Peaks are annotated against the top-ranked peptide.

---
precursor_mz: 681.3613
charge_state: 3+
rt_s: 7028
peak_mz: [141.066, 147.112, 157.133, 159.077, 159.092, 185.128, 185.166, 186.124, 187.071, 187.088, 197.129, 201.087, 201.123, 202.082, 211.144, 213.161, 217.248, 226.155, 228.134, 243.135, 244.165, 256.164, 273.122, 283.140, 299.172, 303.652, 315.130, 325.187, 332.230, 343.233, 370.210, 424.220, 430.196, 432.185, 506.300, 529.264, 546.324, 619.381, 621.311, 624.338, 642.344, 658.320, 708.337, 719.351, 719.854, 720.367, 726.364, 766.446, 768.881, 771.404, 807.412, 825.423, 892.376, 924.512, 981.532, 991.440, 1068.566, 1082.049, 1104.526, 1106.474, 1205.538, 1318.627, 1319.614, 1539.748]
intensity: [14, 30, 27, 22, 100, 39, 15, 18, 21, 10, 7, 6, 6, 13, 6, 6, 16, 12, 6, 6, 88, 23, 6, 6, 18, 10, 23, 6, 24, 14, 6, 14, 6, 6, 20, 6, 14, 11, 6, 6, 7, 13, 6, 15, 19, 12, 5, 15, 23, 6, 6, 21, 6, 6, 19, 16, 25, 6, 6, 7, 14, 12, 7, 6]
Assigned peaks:
147.112 → y1+ +K
244.165 → y2+ +P
343.233 → y3+ +V
506.300 → y4+ +Y
619.381 → y5+ +I
766.446 → y6+ +F
924.512 → y8+ +GT
981.532 → y9+ +G
1068.566 → y10+ +S
185.128 → b2+ +LA
256.164 → b3+ +A
226.155 → y2-H2O+
624.338 → b7-NH3+
771.404 → b8-NH3+
157.133 → a2+
141.066 → int SA-H2O
159.077 → int SA
197.129 → int VP
202.082 → int NS
228.134 → int LN
299.172 → int ALN
370.210 → int AALN
424.220 → int FIY
159.092 → Imm-W
Matches: {"LAALNSAFWSGGTFIYVPK": 0.99}
Modified residues: none
Molecular formula: C99H144N22O25
Monoisotopic mass: 2041.0673 Da
Precursor mass error: -2.6 ppm
Intensity explained: 56%
Bonds covered: 11 of 18
Observed mass: 2041.062 Da

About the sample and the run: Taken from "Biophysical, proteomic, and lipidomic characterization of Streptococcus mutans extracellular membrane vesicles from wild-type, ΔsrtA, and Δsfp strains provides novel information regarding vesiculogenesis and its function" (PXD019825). The sample is from Streptococcus mutans serotype C. The digest was prepared with trypsin. The measurements were made on Q Exactive HF.